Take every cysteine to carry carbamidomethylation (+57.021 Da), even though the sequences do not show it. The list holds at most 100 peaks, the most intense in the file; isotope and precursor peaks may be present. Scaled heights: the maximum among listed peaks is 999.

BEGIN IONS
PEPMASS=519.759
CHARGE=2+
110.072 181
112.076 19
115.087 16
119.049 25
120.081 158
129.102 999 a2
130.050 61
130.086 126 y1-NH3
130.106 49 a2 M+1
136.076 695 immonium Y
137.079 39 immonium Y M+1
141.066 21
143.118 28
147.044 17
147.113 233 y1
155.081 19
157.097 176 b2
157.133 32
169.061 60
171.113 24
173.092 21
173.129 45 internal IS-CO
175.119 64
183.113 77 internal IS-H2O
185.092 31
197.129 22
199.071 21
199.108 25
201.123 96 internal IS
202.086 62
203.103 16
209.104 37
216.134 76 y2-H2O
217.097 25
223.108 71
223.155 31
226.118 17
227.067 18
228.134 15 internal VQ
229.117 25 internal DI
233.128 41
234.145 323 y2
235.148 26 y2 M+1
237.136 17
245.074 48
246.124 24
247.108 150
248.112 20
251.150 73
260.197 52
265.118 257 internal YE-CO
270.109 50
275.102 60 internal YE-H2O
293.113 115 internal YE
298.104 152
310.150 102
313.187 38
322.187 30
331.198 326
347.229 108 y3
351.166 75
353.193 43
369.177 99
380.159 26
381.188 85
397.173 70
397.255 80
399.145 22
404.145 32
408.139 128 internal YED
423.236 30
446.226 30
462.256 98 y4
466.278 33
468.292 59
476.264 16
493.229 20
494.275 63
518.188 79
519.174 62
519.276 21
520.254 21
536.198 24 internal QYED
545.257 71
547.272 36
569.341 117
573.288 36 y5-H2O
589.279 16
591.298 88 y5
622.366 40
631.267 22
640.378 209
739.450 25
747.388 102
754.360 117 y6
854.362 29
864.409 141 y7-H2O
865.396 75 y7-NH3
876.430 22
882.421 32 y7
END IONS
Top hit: GVQYEDISK
Confidence in the match: almost certain
Modifications: none
Elemental formula: C45H71N11O17
Calculated mass: 1037.5029 Da
Share of listed intensity explained: 52%
Protein match: DNA/RNA-binding protein KIN17 (LOC118278526, A0A2H1VG81)
Organism: Spodoptera frugiperda

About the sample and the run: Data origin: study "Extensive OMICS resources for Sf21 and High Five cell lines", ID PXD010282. Species in the dataset: Spodoptera frugiperda and Trichoplusia ni. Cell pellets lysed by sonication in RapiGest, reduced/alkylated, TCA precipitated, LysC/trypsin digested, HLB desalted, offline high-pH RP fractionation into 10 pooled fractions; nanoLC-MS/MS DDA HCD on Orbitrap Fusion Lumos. Recorded for this sample: strain: Sf21; material: cells; extract: tryptic peptides, high pH reversed-phase prefractionated; method: MaxQuant Andromeda peak list, HCD FTMS. The protein sample was treated with trypsin for digestion. Peaks come from MaxQuant's processed lists, in which most multiply charged fragments are given as 1+.